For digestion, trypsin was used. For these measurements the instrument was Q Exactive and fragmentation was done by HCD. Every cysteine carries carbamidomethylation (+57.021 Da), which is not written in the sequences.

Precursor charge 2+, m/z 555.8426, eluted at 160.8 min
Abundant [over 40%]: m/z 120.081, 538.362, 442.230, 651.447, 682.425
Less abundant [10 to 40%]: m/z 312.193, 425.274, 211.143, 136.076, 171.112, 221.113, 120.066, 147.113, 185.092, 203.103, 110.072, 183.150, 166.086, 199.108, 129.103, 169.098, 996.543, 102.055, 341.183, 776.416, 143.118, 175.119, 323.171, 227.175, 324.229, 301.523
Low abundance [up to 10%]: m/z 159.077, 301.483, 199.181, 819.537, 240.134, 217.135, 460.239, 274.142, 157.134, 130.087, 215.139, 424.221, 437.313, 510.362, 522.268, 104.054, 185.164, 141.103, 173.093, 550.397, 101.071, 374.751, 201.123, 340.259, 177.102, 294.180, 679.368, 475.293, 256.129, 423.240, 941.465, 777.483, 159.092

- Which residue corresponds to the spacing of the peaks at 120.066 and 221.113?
  The interval measures 101.047 and matches threonine (T), residue mass 101.048.

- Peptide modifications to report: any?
  None to report.

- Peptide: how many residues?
  The peptide is 11 residues long.

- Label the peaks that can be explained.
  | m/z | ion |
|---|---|
| 120.066 | y1+ |
| 221.113 | y2+ |
| 460.239 | y5+ |
| 199.108 | b2+ |
| 312.193 | b3+ |
| 425.274 | b4+ |
| 538.362 | b5+ |
| 651.447 | b6+ |
| 819.537 | b8+ |
| 102.055 | y1-H2O+ |
| 203.103 | y2-H2O+ |
| 274.142 | y3-H2O+ |
| 442.230 | y5-H2O+ |
| 294.180 | b3-H2O+ |
| 171.112 | a2+ |
| 240.134 | int. PAA |
| 324.229 | int. PII |
| 340.259 | int. III |
| 341.183 | int. PAAT |
| 437.313 | int. PIII |
| 550.397 | int. PIIII |

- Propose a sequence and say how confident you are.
  TPIIIIPAATT [99%]

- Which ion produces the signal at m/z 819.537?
  The peak at m/z 819.537 belongs to b8+, i.e. the first 8 residues (TPIIIIPA), charge 1+.

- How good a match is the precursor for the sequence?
  The mass error is +0.9 ppm, as the calculated m/z is 555.8421.

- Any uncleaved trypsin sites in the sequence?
  Missed sites: 0.

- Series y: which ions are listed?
  y1, y2 and y5.